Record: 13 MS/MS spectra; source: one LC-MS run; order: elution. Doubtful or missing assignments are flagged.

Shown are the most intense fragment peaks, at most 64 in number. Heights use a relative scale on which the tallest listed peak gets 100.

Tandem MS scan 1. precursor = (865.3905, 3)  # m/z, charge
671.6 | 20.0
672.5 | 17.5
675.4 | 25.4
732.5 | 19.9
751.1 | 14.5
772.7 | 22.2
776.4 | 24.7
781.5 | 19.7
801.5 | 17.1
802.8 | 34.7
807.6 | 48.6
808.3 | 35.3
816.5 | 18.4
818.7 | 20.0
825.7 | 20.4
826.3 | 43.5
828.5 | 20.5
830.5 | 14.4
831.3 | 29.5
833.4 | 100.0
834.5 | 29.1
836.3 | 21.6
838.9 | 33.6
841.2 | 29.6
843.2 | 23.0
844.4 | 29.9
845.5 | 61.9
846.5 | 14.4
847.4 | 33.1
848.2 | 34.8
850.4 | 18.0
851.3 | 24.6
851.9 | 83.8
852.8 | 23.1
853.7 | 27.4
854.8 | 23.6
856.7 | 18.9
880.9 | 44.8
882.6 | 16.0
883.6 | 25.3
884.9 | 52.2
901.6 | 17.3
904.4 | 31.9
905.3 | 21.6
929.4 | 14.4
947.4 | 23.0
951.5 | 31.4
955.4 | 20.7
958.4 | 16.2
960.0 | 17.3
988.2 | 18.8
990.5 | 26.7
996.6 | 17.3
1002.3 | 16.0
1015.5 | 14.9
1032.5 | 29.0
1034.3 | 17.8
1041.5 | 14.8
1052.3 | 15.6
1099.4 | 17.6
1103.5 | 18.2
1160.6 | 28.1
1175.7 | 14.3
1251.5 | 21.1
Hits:
#1 GLKEQC(cam)TGGC(cam)C(cam)PAAAQAGTGQTDVR with an M+1 precursor 0.90
Calculated monoisotopic mass: 2592.1479 Da
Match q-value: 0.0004
Observed mass: 2593.150 Da (M+1 peak)
Order not shown by the fragments: G1-C11, P12-A15, G20-D23, V24-R25
Ion assignments:
675.4 → y6
776.4 → y7
781.5 → b15^2
833.4 → y8
834.5 → y8 isotope
845.5 → b16^2
880.9 → b17^2
904.4 → y9
905.3 → y9 isotope
960.0 → b19^2
1015.5 → y10-NH3
1032.5 → y10
1160.6 → b23^2
1251.5 → b11

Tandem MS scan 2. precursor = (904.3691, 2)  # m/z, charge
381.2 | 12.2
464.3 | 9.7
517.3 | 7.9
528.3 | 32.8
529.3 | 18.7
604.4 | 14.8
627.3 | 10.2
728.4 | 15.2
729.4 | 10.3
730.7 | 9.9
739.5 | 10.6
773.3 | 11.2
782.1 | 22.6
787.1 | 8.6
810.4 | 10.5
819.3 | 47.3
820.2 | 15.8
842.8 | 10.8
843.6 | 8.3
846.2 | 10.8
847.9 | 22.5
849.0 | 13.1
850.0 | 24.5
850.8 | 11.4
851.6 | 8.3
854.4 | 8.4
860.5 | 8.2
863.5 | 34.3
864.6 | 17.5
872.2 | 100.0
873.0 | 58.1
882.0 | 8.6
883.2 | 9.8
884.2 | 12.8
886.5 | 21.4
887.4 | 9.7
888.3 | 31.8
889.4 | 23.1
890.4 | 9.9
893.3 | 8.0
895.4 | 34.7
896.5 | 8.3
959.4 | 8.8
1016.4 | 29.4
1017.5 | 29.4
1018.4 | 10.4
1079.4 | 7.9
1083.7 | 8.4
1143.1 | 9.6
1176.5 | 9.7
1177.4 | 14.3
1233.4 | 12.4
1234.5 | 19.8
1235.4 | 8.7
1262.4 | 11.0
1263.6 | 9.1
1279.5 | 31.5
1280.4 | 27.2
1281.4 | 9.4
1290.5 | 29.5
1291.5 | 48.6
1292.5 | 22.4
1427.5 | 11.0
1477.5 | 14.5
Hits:
#1 LGC(cam)GEGGC(cam)GAC(cam)TVM(ox)FSK with an M+1 precursor 0.99
Calculated monoisotopic mass: 1805.7205 Da
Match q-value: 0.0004
Observed mass: 1806.724 Da (M+1 peak)
Order not shown by the fragments: L1-G2, C3-E5, F15-K17
Ion assignments:
381.2 → y3
517.3 → b5
528.3 → y4
627.3 → y5
728.4 → y6
773.3 → b8-H2O
819.3 → y15^2
888.3 → y7
889.4 → y7 isotope
959.4 → y8
1016.4 → y9
1079.4 → b11
1176.5 → y10
1233.4 → y11
1279.5 → b13
1280.4 → b13 isotope
1290.5 → y12

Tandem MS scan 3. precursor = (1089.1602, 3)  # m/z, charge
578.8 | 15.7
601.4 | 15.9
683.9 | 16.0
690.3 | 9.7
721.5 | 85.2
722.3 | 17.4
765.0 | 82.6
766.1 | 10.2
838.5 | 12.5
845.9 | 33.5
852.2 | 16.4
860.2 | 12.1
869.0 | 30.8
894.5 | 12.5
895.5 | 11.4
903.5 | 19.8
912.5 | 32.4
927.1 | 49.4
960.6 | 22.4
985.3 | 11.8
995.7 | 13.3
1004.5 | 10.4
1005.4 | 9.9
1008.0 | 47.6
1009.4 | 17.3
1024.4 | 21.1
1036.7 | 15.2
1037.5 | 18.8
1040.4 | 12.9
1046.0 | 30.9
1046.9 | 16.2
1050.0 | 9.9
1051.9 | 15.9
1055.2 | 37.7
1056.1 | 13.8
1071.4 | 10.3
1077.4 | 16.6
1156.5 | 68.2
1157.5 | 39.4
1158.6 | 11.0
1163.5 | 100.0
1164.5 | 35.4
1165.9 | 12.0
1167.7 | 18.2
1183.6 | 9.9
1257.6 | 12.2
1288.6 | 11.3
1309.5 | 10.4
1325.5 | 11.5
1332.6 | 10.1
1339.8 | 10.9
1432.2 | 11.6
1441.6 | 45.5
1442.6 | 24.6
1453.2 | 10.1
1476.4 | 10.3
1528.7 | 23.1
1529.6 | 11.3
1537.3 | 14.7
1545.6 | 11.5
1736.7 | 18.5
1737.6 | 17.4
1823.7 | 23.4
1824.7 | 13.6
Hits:
#1 ASGDAGQSEERESGDLFSPSTPQSQDGALGQR with an M+1 precursor 0.90
Calculated monoisotopic mass: 3263.4563 Da
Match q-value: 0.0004
Observed mass: 3264.459 Da (M+1 peak)
Order not shown by the fragments: A1-A5, G6-Q7, S8-E12, S13-D15, P19-S20, P22-Q23, S24-D26, G27-L29, G30-Q31
Ion assignments:
578.8 → y11^2
601.4 → y6
721.5 → y14^2
765.0 → y15^2
838.5 → y16^2
869.0 → b17^2
903.5 → b18-H2O^2
912.5 → b18^2
1004.5 → b20^2
1024.4 → y20^2
1046.0 → b21-H2O^2
1055.2 → b21^2
1071.4 → b11-NH3
1156.5 → y11
1157.5 → y11 isotope
1167.7 → b23^2
1257.6 → y12
1332.6 → b26^2
1339.8 → y25^2
1432.2 → y27^2
1441.6 → y14
1442.6 → y14 isotope
1453.2 → b29^2
1476.4 → b15
1528.7 → y15
1529.6 → y15 isotope
1545.6 → b31^2
1736.7 → b17
1737.6 → b17 isotope
1823.7 → b18
1824.7 → b18 isotope

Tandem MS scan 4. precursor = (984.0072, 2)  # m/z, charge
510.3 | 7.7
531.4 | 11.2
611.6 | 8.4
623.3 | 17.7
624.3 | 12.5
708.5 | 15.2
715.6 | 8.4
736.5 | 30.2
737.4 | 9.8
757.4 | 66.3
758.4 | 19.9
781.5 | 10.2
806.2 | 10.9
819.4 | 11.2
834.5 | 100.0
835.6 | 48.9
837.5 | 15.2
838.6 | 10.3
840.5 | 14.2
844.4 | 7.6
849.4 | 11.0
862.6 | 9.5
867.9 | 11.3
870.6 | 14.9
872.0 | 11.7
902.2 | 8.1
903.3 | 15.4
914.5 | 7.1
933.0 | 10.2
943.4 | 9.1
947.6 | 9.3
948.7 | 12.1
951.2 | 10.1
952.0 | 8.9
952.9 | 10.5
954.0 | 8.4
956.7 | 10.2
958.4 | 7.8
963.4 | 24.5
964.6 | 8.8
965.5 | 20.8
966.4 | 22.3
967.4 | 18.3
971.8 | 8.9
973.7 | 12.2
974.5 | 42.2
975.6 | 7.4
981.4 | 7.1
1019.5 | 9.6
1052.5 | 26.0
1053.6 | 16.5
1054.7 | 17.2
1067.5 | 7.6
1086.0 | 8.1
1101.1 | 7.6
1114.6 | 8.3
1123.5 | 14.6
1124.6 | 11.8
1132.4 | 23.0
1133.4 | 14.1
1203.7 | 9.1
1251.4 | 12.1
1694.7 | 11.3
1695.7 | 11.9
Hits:
#1 LLETEEQAAFPLGGTHPR with an M+1 precursor 0.99
Calculated monoisotopic mass: 1964.9956 Da
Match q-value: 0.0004
Observed mass: 1966.000 Da (M+1 peak)
Order not shown by the fragments: E3-E6, P11-L12, T15-H16, P17-R18
Ion assignments:
510.3 → y4
624.3 → y6
834.5 → y8
835.6 → y8 isotope
870.6 → y16^2
914.5 → b8
974.5 → precursor-H2O^2
981.4 → y9
1052.5 → y10
1053.6 → y10 isotope
1114.6 → b10-H2O
1123.5 → y11
1124.6 → y11 isotope
1132.4 → b10
1133.4 → b10 isotope
1251.4 → y12
1694.7 → b16
1695.7 → b16 isotope

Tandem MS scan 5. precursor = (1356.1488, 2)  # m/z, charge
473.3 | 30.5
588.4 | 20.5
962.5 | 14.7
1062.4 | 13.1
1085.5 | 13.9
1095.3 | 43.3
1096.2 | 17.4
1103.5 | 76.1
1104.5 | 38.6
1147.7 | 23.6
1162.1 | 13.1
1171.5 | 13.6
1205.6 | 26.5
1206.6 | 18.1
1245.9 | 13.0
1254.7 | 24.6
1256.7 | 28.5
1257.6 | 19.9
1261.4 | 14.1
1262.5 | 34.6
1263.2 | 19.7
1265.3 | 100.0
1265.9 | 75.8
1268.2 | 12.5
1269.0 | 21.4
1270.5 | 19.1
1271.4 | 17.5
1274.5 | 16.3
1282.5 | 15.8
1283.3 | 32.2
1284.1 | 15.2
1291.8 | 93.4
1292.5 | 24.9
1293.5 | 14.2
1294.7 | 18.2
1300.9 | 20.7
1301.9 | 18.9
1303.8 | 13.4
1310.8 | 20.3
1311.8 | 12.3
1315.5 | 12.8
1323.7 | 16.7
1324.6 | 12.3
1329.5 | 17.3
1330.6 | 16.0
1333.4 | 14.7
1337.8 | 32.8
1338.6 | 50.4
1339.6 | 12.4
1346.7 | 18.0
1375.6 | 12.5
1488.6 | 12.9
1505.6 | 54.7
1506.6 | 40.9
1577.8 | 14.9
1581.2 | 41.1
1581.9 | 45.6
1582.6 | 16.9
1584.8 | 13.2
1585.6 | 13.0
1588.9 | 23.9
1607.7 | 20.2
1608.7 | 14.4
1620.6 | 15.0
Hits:
#1 AGLQAFFQVQDC(cam)NKPSSEDDIRGK with an M+1 precursor 0.85
Calculated monoisotopic mass: 2709.2817 Da
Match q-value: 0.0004
Observed mass: 2710.283 Da (M+1 peak)
Order not shown by the fragments: A1-G2, L3-V9, Q10-D11, C12-K14, P15-D20, I21-K24
Ion assignments:
473.3 → y4
588.4 → y5 or b6
962.5 → b9
1103.5 → y10
1104.5 → y10 isotope
1205.6 → b11
1206.6 → b11 isotope
1291.8 → y22^2
1346.7 → precursor-H2O^2
1505.6 → y13
1506.6 → y13 isotope
1607.7 → b14
1608.7 → b14 isotope

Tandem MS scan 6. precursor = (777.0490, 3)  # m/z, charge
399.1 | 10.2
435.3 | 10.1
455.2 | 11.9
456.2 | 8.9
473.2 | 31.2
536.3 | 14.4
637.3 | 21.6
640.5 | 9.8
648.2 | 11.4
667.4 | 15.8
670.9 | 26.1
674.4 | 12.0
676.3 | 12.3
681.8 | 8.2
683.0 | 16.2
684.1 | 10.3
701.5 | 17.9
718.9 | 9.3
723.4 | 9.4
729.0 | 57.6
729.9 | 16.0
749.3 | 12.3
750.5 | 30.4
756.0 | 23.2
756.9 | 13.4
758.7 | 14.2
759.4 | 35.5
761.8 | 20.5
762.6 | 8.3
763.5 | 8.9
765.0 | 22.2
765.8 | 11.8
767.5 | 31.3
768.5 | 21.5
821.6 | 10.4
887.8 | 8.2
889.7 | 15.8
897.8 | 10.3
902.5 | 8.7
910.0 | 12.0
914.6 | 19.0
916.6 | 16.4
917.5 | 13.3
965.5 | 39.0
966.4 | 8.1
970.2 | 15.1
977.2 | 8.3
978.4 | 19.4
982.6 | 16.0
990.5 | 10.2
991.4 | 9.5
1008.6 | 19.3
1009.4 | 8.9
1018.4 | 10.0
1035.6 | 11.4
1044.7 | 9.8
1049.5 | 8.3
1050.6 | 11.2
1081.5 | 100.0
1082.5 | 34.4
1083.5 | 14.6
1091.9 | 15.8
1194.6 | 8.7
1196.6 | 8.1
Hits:
#1 SGPASTFNDRVFASEM(ox)NAGIIK with an M+1 precursor 0.75
#2 SGPASTFN(deam)DRVFASEM(ox)NAGIIK 0.05
Either deamidation, or the instrument picked a heavier isotope.
Observed mass: 2328.125 Da (M+1 peak)
Ion assignments for the leading candidate:
473.2 → a6
640.5 → b12^2
648.2 → b7 or y12^2
729.0 → y20^3
914.6 → b17^2 or y16^2
978.4 → y9 or b19^2
1008.6 → y18^2
1049.5 → y10
1091.9 → b21^2
1196.6 → y11

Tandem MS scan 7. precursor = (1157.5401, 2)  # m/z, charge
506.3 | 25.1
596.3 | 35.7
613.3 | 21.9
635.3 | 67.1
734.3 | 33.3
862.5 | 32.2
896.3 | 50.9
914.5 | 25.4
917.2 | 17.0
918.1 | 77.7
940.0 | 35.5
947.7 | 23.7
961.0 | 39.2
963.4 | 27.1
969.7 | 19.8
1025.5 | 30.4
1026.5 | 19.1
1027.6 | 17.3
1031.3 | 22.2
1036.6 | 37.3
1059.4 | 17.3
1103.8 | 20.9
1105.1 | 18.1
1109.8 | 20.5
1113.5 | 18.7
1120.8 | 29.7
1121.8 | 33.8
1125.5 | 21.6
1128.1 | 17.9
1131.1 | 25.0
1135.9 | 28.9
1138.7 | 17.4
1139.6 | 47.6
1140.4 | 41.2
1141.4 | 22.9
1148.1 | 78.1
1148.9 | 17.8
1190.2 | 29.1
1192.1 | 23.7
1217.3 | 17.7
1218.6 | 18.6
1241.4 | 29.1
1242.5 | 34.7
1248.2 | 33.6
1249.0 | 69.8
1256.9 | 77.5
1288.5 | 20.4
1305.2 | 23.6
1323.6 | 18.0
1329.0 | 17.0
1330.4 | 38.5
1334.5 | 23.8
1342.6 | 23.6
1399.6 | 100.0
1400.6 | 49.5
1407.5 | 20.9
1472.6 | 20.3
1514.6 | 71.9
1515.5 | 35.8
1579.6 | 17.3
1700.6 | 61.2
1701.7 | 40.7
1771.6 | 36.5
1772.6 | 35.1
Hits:
#1 QITAQAWDGTTDYQVEETTR with an M+1 precursor 0.99
Calculated monoisotopic mass: 2312.0557 Da
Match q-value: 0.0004
Observed mass: 2313.066 Da (M+1 peak)
Order not shown by the fragments: Q1-I2, T3-Q5, T11-D12, E17-R20
Ion assignments:
506.3 → y4
596.3 → b6-NH3
613.3 → b6
635.3 → y5
734.3 → y6
862.5 → y7
896.3 → b8-H2O
914.5 → b8
1025.5 → y8
1026.5 → y8 isotope
1036.6 → y18^2
1148.1 → precursor-H2O^2
1241.4 → y10
1288.5 → b12
1342.6 → y11
1399.6 → y12
1400.6 → y12 isotope
1514.6 → y13
1515.5 → y13 isotope
1579.6 → b14
1700.6 → y14
1701.7 → y14 isotope
1771.6 → y15
1772.6 → y15 isotope

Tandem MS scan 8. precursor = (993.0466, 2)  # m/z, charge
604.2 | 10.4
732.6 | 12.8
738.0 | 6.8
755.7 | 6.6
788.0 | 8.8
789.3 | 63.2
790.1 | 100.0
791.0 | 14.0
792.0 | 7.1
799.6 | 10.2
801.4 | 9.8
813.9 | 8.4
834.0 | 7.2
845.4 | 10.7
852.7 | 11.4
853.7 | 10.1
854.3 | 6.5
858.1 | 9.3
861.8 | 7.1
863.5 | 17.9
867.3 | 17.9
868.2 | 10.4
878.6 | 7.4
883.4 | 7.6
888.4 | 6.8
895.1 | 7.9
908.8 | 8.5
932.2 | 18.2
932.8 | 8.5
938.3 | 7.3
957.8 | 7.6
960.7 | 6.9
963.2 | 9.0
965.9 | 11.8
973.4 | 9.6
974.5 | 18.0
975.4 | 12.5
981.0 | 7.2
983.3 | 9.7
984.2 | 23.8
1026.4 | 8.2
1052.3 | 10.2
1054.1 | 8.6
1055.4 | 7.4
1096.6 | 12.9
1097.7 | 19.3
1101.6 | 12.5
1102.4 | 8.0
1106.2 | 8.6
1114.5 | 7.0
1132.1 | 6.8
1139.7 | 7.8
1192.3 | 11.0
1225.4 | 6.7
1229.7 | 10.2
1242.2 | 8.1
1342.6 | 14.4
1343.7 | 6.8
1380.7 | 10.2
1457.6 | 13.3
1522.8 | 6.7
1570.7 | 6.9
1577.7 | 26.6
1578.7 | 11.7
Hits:
#1 ATKLEVLQQQLQAASEAR with an M+1 precursor 0.99
Calculated monoisotopic mass: 1983.0749 Da
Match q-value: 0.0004
Observed mass: 1984.079 Da (M+1 peak)
Order not shown by the fragments: A1-L4, E5-V6, L11-Q12, S15-R18
Ion assignments:
604.2 → y6
755.7 → b7
845.4 → y8
883.4 → b8
973.4 → y9
1101.6 → y10
1102.4 → y10 isotope
1139.7 → b10
1229.7 → y11
1342.6 → y12
1343.7 → y12 isotope
1380.7 → b12
1522.8 → b14
1570.7 → y14

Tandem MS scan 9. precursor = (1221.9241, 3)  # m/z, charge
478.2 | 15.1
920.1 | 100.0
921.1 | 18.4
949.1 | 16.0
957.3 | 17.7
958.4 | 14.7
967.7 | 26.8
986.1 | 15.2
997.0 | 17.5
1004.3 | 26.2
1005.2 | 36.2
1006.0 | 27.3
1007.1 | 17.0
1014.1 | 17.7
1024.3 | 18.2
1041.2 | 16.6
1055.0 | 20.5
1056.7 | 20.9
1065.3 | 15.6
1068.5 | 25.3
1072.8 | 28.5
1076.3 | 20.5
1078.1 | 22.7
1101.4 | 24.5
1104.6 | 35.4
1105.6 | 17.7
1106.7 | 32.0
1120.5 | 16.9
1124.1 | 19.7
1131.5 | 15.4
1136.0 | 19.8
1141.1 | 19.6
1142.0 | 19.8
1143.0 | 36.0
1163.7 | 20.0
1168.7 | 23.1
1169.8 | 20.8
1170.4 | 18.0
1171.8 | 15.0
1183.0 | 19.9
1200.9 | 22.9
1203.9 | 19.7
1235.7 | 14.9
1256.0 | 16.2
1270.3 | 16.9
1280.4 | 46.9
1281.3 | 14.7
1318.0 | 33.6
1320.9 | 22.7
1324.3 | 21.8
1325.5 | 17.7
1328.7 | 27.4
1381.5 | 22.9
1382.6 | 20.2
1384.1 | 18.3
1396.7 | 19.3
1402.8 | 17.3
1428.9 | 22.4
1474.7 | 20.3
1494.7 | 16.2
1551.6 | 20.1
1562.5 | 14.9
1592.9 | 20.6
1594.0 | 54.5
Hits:
#1 M(ox)KGYSFGHPSSVAGEVVFNTGLGGYPEALTDPAYK with an M+1 precursor 0.75
#2 MKGYSFGHP(ox)SSVAGEVVFNTGLGGYPEALTDPAYK with an M+1 precursor 0.15
The fragments leave the site open.
Observed mass: 3662.750 Da (M+1 peak)
Ion assignments for the leading candidate:
478.2 → y4
957.3 → y18^2
997.0 → b19-H2O^2
1004.3 → b9-NH3
1024.3 → b30^3
1104.6 → y10
1105.6 → y10 isotope
1142.0 → b22^2
1170.4 → b23^2
1280.4 → b25^2
1328.7 → b26^2
1381.5 → y13
1382.6 → y13 isotope
1384.1 → b27-H2O^2
1428.9 → b28^2
1494.7 → y14
1551.6 → y15 or b15

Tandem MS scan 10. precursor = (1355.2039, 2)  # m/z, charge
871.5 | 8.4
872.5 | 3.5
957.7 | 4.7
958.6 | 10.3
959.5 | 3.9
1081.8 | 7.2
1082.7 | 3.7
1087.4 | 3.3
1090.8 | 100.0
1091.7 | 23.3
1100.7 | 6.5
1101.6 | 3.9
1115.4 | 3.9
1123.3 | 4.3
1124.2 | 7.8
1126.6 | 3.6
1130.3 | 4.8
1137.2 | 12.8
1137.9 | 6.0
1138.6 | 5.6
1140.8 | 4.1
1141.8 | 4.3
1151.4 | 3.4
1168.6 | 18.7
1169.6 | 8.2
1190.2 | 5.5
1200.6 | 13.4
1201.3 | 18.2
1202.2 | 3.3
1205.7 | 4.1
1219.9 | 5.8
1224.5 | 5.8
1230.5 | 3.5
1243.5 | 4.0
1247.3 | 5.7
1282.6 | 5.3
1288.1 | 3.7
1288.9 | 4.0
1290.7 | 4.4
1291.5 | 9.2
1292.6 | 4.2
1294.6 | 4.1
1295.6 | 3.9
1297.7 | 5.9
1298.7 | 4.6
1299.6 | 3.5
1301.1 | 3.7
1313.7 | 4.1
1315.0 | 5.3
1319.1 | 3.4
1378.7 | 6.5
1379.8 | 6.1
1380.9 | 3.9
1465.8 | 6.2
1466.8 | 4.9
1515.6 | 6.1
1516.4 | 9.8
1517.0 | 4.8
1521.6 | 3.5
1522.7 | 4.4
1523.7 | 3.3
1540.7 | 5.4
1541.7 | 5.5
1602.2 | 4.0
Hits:
#1 NTNAGAPPGTAYQSPLPLSPGSLSALAR with an M+1 precursor 0.90
Calculated monoisotopic mass: 2707.3929 Da
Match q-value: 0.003
Observed mass: 2708.393 Da (M+1 peak)
Order not shown by the fragments: N1-A6, P7-Q13, P15-L16, P17-L18, P20-R28
Ion assignments:
871.5 → y9
872.5 → y9 isotope
958.6 → y10
959.5 → y10 isotope
1090.8 → y22^2
1168.6 → y12
1169.6 → y12 isotope
1243.5 → b13
1378.7 → y14
1379.8 → y14 isotope
1465.8 → y15
1466.8 → y15 isotope
1522.7 → b16-H2O
1540.7 → b16
1541.7 → b16 isotope

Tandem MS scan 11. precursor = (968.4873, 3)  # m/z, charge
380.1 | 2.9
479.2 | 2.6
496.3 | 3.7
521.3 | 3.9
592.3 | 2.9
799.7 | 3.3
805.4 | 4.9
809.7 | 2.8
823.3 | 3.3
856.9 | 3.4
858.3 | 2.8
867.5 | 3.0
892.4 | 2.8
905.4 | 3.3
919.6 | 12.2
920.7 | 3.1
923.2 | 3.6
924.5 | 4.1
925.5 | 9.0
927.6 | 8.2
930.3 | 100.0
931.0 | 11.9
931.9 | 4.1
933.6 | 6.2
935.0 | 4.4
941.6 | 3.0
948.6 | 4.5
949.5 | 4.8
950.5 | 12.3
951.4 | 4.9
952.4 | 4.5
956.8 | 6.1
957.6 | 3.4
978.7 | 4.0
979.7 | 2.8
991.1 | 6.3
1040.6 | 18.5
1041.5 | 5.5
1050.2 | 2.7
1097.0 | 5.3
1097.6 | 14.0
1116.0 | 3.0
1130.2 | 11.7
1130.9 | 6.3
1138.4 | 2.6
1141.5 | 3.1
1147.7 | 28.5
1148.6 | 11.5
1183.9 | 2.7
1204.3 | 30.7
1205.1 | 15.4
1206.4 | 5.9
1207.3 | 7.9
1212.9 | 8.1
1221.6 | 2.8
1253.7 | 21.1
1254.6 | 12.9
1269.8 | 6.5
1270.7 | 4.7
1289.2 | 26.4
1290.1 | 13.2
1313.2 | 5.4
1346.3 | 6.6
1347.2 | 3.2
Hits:
#1 NPNAVLTLVDDDLAQEYQKELWEAK with an M+1 precursor 0.90
Calculated monoisotopic mass: 2901.4396 Da
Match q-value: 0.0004
Observed mass: 2902.440 Da (M+1 peak)
Order not shown by the fragments: D11-K25
Ion assignments:
479.2 → b5-NH3
496.3 → b5
592.3 → b6-NH3
927.6 → b17-H2O^2
930.3 → y24^3
933.6 → y15^2
991.1 → y16^2
1040.6 → y17^2
1097.0 → y18^2
1147.7 → y19^2
1204.3 → y20^2
1253.7 → y21^2
1289.2 → y22^2
1346.3 → y23^2

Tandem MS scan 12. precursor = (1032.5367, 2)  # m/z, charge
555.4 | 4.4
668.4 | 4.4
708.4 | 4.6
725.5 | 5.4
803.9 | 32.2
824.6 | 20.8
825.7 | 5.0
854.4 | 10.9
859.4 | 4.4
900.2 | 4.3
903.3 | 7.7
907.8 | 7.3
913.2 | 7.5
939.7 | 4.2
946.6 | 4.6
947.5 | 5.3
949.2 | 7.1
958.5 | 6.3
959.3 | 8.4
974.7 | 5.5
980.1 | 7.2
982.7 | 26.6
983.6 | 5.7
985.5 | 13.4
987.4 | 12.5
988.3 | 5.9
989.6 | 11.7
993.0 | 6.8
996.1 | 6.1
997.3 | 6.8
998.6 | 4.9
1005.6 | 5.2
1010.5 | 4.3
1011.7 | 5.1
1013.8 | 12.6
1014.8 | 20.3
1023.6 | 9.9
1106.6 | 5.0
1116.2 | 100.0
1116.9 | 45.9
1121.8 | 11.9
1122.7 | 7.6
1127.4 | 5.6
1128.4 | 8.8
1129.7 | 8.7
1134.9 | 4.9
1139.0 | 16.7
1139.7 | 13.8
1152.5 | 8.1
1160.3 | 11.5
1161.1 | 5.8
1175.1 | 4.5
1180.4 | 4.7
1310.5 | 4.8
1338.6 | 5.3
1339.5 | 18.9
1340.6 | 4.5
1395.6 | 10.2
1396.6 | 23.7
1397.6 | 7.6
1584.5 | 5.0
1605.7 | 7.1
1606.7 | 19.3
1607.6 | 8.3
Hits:
#1 GIGETPIGPLGISYLDDFAK with an M+1 precursor 0.65
Observed mass: 2063.059 Da (M+1 peak)
Ion assignments:
555.4 → b6
668.4 → b7
708.4 → y6
725.5 → b8
854.4 → y7-NH3 or y16^2
958.5 → y8
1128.4 → y10
1395.6 → y13
1605.7 → y15

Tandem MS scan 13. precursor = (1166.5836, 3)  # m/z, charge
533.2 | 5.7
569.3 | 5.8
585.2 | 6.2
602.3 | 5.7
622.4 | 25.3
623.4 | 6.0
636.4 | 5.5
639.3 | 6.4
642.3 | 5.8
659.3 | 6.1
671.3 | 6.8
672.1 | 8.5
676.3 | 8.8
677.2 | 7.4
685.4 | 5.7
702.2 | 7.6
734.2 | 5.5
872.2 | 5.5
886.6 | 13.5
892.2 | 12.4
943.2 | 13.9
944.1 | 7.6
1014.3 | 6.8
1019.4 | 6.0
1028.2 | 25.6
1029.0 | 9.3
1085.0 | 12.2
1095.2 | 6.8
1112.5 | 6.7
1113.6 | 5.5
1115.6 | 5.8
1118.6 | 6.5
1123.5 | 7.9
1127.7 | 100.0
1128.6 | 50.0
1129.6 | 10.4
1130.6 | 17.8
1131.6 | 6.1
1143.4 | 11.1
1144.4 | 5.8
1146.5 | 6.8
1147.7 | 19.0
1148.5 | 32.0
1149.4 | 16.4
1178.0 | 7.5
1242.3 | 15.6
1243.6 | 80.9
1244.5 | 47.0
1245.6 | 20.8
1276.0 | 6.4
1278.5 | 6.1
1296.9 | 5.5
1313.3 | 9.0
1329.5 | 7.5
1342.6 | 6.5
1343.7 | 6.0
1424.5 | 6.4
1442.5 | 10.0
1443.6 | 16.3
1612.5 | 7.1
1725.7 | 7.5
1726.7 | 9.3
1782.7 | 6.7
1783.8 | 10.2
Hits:
#1 LGDDTQLEAAEWLGLLGDEQVPQAESVVDALSK with an M+1 precursor 0.90
Calculated monoisotopic mass: 3495.7257 Da
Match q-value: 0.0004
Observed mass: 3496.729 Da (M+1 peak)
Order not shown by the fragments: L1-E8, G14-L15, D18-Q20, Q23-V28, D29-K33
Ion assignments:
533.2 → y5
622.4 → y12^2
672.1 → y13^2
872.2 → b8
886.6 → y17^2
892.2 → b17^2
943.2 → y18^2 or b9
1014.3 → b10
1028.2 → y20^2
1085.0 → y21^2
1118.6 → b21-H2O^2
1127.7 → b21^2
1143.4 → b11
1144.4 → b11 isotope
1146.5 → y11
1242.3 → y23^2
1243.6 → y12
1244.5 → y12 isotope
1313.3 → y25^2
1329.5 → b12
1342.6 → y13
1343.7 → y13 isotope
1442.5 → b13
1612.5 → b15
1725.7 → b16
1726.7 → b16 isotope
1782.7 → b17

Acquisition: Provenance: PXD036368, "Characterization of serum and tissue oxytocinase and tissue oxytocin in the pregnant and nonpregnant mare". Biological source: Equus caballus. The digestion used trypsin. MS instrument: Orbitrap Fusion. Fragments were measured at unit resolution, so match them within 0.5 m/z.